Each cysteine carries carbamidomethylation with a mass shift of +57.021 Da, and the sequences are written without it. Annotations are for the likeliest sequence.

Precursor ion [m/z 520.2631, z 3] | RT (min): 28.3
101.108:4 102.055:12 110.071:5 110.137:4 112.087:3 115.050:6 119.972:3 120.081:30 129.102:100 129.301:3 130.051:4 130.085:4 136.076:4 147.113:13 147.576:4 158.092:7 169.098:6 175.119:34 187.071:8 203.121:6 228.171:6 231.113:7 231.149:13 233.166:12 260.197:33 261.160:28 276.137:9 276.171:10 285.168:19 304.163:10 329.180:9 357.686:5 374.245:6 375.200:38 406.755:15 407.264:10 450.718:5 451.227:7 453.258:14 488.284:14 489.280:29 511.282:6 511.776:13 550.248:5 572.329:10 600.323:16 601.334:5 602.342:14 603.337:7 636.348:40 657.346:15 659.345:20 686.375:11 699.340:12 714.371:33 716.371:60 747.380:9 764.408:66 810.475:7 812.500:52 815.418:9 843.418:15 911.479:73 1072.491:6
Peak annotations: 175.119 y(1) | 304.163 y(2) | 375.200 y(3) | 488.284 y(4) | 659.345 y(6) | 716.371 y(7) | 285.168 b(3) | 453.258 b(5) | 600.323 b(6) | 657.346 b(7) | 329.180 b(7)^2+ | 714.371 b(8) | 357.686 b(8)^2+ | 843.418 b(9) | 450.718 b(10)^2+ | 158.092 y(1)-NH3 | 699.340 y(7)-NH3 | 572.329 a(6) | 686.375 a(8) | 815.418 a(9) | 276.137 internal AFG | 102.055 Imm-E | 112.087 Imm-R-NH3 | 120.081 Imm-F
Candidates, best first:
1) GARPAFGGEGGNLAER	99%
Calculated mass: 1557.7648 Da | Precursor mass error: +1.7 ppm | Bond coverage: 11 of 15 | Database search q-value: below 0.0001 | Protein: Uncharacterized protein (TGME49_226660, S8F0Z2) | Organism: Toxoplasma gondii | Residues the ladder does not order: G1-R3, P4-A5, G11-N12
Likely interfering peptide: KFQFGTGVR (2+, m/z 520.29): 276.171 b(2) | 489.280 y(5) | 636.348 y(6) | 764.408 y(7) | 911.479 y(8)

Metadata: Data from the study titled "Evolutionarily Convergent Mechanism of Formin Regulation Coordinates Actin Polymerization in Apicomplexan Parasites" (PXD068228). The sample derives from Toxoplasma gondii ME49. Sample details: strain: ME49; extract: in-gel tryptic digest. The enzyme used for digestion was trypsin. Acquired on Orbitrap Eclipse.